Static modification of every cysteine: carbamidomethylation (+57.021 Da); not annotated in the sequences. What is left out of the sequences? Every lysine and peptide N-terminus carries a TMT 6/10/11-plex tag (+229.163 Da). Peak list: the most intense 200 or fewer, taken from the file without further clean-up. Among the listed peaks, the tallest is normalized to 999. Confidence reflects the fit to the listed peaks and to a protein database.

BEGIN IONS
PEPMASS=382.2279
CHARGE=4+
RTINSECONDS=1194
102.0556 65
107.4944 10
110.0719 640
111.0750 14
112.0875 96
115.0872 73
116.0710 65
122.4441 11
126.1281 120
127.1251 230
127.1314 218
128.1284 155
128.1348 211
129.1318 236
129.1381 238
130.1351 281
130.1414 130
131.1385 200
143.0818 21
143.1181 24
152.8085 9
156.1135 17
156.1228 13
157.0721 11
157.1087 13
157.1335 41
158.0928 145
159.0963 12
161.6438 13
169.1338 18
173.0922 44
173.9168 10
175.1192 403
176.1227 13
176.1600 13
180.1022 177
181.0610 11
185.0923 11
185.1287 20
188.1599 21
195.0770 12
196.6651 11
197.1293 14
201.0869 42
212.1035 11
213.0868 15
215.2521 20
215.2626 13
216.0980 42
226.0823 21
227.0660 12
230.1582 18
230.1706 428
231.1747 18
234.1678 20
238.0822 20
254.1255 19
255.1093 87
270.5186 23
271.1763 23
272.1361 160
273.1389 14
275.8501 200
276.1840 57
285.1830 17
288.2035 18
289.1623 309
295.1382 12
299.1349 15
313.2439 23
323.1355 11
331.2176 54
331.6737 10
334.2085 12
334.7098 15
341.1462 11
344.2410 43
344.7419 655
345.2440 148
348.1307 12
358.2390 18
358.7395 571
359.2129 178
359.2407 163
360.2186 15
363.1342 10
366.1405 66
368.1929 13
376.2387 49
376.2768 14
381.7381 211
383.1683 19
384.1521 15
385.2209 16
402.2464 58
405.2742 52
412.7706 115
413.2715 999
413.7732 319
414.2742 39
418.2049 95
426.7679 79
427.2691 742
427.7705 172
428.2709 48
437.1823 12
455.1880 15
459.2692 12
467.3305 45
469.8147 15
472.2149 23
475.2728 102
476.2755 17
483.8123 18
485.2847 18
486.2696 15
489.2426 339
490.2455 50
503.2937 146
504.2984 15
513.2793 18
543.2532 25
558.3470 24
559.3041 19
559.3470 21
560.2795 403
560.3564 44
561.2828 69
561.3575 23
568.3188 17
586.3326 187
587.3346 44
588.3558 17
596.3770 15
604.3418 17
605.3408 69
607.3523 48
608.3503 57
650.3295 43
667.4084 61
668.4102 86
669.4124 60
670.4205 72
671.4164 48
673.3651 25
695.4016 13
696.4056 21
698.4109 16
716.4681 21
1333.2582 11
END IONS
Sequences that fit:
#1 EKHLAAENR (confidence 0.99)
Chemical formula: C60[13C]8H114N18[15N]2O19; Theoretical neutral mass: 1524.8778 Da; Precursor mass error: +3.1 ppm; Bonds covered: 8 of 8; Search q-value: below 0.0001; Source protein: Myosin-9 (Myh9, Q8VDD5); Stretches of unproven order: none
Interpreted peaks: E immonium (102.0556); H immonium (110.0719); H immonium 13C (111.0750); R-NH3 immonium (112.0875); int(AA-CO) (115.0872); reporter (126.1281); reporter (127.1251); reporter (127.1314); reporter (128.1284); reporter (128.1348); reporter (129.1318); reporter (129.1381); reporter (130.1351); reporter (130.1414); reporter (131.1385); int(AA) (143.0818); y1-H2O+ (157.1087); int(LA-CO) (157.1335); y1-NH3+ (158.0928); y1-NH3+ 13C (159.0963); int(AE-CO) (173.0922); y1+ (175.1192); y1+ 13C (176.1227); int(LA) (185.1287); int(AE) (201.0869); whole tag (230.1706); whole tag 13C (231.1747); y2-NH3+ (272.1361); y2-NH3+ 13C (273.1389); b3+++ (285.1830); y2+ (289.1623); a1+ (331.2176); b2++ (358.7395); b1+ (359.2129); b2++ 13C (359.2407); b1+ 13C (360.2186); y3+ (418.2049); b3++ (427.2691); b3++ 13C (427.7705); b3++ 13C2 (428.2709); y4-NH3+ (472.2149); b4++ (483.8123); y4+ (489.2426); y4+ 13C (490.2455); y5-NH3+ (543.2532); y5+ (560.2795); y5+ 13C (561.2828); y6+ (673.3651); b2+ (716.4681)

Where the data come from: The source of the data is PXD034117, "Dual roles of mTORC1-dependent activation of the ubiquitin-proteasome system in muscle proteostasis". The sample comes from Mus musculus. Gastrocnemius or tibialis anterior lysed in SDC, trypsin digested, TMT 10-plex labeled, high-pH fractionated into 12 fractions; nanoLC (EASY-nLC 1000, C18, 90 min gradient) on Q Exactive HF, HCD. Protein cleavage by trypsin. Spectra from Q Exactive HF.